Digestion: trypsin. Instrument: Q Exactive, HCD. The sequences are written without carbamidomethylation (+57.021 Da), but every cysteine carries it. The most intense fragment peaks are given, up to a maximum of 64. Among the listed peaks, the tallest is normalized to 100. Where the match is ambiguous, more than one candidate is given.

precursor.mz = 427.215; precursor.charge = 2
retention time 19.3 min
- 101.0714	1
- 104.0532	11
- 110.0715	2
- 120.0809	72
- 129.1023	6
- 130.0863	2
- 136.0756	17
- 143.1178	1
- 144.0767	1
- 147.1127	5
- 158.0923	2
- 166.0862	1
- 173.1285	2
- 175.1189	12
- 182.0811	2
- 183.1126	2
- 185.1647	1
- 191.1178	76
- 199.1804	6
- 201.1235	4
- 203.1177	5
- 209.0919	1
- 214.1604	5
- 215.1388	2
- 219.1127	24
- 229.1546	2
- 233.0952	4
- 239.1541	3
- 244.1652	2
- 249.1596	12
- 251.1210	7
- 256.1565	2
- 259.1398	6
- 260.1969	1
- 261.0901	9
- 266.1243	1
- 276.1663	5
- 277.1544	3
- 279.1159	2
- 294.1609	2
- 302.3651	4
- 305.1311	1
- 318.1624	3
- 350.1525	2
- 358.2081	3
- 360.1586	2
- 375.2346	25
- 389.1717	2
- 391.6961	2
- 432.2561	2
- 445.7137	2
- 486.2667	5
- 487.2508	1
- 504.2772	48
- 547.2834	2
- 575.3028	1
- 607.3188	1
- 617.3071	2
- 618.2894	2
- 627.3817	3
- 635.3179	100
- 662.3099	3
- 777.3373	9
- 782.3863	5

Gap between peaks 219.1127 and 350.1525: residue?
Taking the difference yields 131.0398, in agreement with methionine (M), residue mass 131.0405.

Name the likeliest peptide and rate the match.
AFMEVTR
Probability: 0.99
Not ruled out: n/a

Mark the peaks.
175.1189 [y(1) +R]; 276.1663 [y(2) +T]; 375.2346 [y(3) +V]; 504.2772 [y(4) +E]; 635.3179 [y(5) +M]; 318.1624 [y(5)²⁺]; 782.3863 [y(6) +F]; 391.6961 [y(6)²⁺]; 219.1127 [b(2) +AF]; 350.1525 [b(3) +M]; 158.0923 [y(1)-NH3]; 259.1398 [y(2)-NH3]; 358.2081 [y(3)-NH3]; 486.2667 [y(4)-H2O]; 487.2508 [y(4)-NH3]; 617.3071 [y(5)-H2O]; 618.2894 [y(5)-NH3]; 191.1178 [a(2)]; 173.1285 [internal-VT-CO]; 183.1126 [internal-VT-H2O]; 201.1235 [internal-VT]; 233.0952 [internal-ME-CO]; 251.1210 [internal-FM-CO]; 261.0901 [internal-ME]; 279.1159 [internal-FM]; 360.1586 [internal-MEV]; 104.0532 [immonium M]; 120.0809 [immonium F]

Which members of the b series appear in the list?
b2 and b3.

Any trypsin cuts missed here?
It has none.